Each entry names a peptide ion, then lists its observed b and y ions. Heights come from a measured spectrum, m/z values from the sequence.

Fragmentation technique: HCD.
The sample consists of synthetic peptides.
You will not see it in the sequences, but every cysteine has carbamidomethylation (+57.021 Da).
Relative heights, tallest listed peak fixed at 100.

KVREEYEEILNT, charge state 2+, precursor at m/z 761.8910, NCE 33
120.066 6 y1
234.108 25 y2
347.193 4 y3
384.272 4 b3
403.214 3 b6²⁺
467.735 20 b7²⁺
513.314 3 b4
532.256 100 b8²⁺
588.798 63 b9²⁺
642.357 10 b5
645.340 10 b10²⁺
702.362 4 b11²⁺
805.420 8 b6
934.463 22 b7
1063.505 99 b8
1176.589 45 b9
1289.674 19 b10

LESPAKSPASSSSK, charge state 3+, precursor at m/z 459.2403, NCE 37
147.113 84 y1
234.145 71 y2
243.134 79 b2
321.177 20 y3
332.169 23 y7²⁺
408.209 32 y4
441.240 26 b9²⁺
495.241 52 y5
523.777 41 y11²⁺
566.278 30 y6
567.293 24 y12²⁺
663.331 100 y7
750.363 99 y8
878.458 31 y9
949.495 34 y10

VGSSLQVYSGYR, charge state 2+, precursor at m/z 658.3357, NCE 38
157.097 51 b2
175.119 98 y1
244.129 16 b3
338.182 9 y2
395.204 22 y3
482.236 38 y4
572.304 9 b6
645.299 100 y5
744.367 87 y6
872.426 96 y7
985.510 36 y8
1072.542 15 y9
1159.574 18 y10
1216.596 31 y11

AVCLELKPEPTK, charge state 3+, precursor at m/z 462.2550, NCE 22
147.113 1 y1
171.113 21 b2
248.160 1 y2
286.158 2 y5²⁺
331.143 4 b3
345.213 3 y3
350.205 1 y6²⁺
406.747 3 y7²⁺
407.728 1 b7²⁺
444.228 1 b4
456.255 1 b8²⁺
471.269 3 y8²⁺
474.256 1 y4
520.776 1 b9²⁺
527.811 13 y9²⁺
571.309 5 y5
573.270 1 b5
607.826 100 y10²⁺
619.826 1 b11²⁺
657.360 7 y11²⁺
686.354 1 b6
699.404 1 y6
812.488 1 y7
941.530 1 y8
1040.544 1 b9
1054.614 1 y9

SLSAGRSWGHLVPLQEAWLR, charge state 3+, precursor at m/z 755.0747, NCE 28
175.119 3 y1
201.123 5 b2
288.155 1 b3
288.203 1 y2
474.282 1 y3
506.782 38 y8²⁺
520.257 73 b10²⁺
545.319 4 y4
556.317 4 y9²⁺
572.315 1 b6
576.799 90 b11²⁺
626.333 80 b12²⁺
659.347 1 b7
674.362 4 y5
674.860 1 b13²⁺
681.388 1 y11²⁺
731.402 1 b14²⁺
795.431 1 b15²⁺
802.421 9 y6
845.426 2 b8
859.952 1 b16²⁺
895.471 1 b17²⁺
902.448 7 b9
915.505 6 y7
953.016 1 y16²⁺
988.510 3 b18²⁺
988.534 3 y17²⁺
1012.557 100 y8
1032.050 8 y18²⁺
1039.507 6 b10
1111.626 13 y9
1152.591 3 b11
1224.710 5 y10
1251.659 10 b12

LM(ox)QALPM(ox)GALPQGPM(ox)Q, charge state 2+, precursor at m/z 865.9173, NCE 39
147.076 39 y1
261.127 67 b2
294.112 25 y2
389.185 87 b3
391.165 79 y3
448.186 56 y4
460.222 84 b4
573.307 15 b5
576.245 8 y5
670.359 6 b6
673.297 100 y6
786.381 11 y7
945.453 8 b9

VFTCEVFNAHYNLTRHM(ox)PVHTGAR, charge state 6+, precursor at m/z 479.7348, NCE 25
175.119 6 y1
202.616 6 y4²⁺
246.156 2 y2
247.144 74 b2
271.146 22 y5²⁺
303.178 17 y3
348.192 42 b3
369.206 9 y7²⁺
404.225 48 y4
426.888 4 y11³⁺
442.724 4 y8²⁺
464.582 5 y12³⁺
502.597 11 y13³⁺
508.222 42 b4
511.253 8 y9²⁺
541.284 67 y5
556.951 57 y14³⁺
589.304 3 y10²⁺
602.637 80 y15³⁺
626.316 68 y16³⁺
637.265 100 b5
639.828 6 y11²⁺
664.331 57 y17³⁺
713.354 29 y18³⁺
736.333 10 b6
737.405 7 y7
746.376 7 y19³⁺
753.391 9 y13²⁺
789.391 5 y20³⁺
834.923 14 y14²⁺

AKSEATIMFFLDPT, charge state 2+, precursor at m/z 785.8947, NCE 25
120.066 1 y1
200.139 1 b2
217.118 100 y2
287.171 1 b3
332.145 18 y3
416.214 1 b4
416.715 1 b8²⁺
445.229 1 y4
487.251 2 b5
490.250 1 b9²⁺
563.784 1 b10²⁺
588.299 3 b6
592.298 3 y5
620.326 1 b11²⁺
677.839 1 b12²⁺
701.383 10 b7
739.366 2 y6
832.423 9 b8
870.407 1 y7
979.492 11 b9
1126.560 9 b10
1239.644 10 b11
1354.671 33 b12

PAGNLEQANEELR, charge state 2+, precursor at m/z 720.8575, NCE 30
169.097 30 b2
175.119 15 y1
226.119 20 b3
288.203 21 y2
340.162 37 b4
417.246 11 y3
453.246 16 b5
546.288 8 y4
582.288 11 b6
660.331 23 y5
672.331 4 y12²⁺
710.347 4 b7
731.368 45 y6
781.384 2 b8
859.427 67 y7
988.469 100 y8
1101.553 38 y9
1153.512 2 b11
1215.596 12 y10
1272.618 64 y11
1343.655 28 y12

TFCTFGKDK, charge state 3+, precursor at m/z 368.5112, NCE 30
147.113 28 y1
224.132 2 y4²⁺
249.123 24 b2
262.140 56 y2
297.666 7 y5²⁺
348.190 8 y6²⁺
390.235 19 y3
409.154 12 b3
428.205 49 y7²⁺
447.256 94 y4
501.739 11 y8²⁺
594.325 100 y5
695.372 99 y6
855.403 28 y7

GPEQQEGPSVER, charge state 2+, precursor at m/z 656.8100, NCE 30
155.081 30 b2
175.119 15 y1
284.124 32 b3
304.162 14 y2
412.183 19 b4
515.252 10 y9²⁺
587.315 33 y5
628.299 12 y11²⁺
644.336 100 y6
669.284 14 b6
773.379 61 y7
901.437 58 y8
1009.458 7 b10
1029.496 27 y9
1158.539 17 y10

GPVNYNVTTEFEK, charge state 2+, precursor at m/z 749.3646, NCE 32
147.113 10 y1
155.081 100 b2
254.150 22 b3
276.155 10 y2
368.193 14 b4
423.224 27 y3
531.256 7 b5
552.266 15 y4
645.299 2 b6
653.314 24 y5
720.854 3 y12²⁺
744.367 2 b7
754.362 47 y6
845.415 1 b8
853.430 23 y7
967.473 40 y8
1075.505 1 b10
1130.536 27 y9
1222.574 1 b11
1244.579 38 y10
1343.648 10 y11

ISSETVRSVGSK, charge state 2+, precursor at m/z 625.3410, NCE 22
147.113 20 y1
201.123 29 b2
234.145 20 y2
291.166 29 y3
477.267 13 y5
525.283 80 y10²⁺
568.799 100 y11²⁺
633.368 16 y6
732.436 15 y7
833.484 26 y8
959.516 28 b9
1016.537 13 b10
1049.559 32 y10
1103.569 20 b11
1136.591 13 y11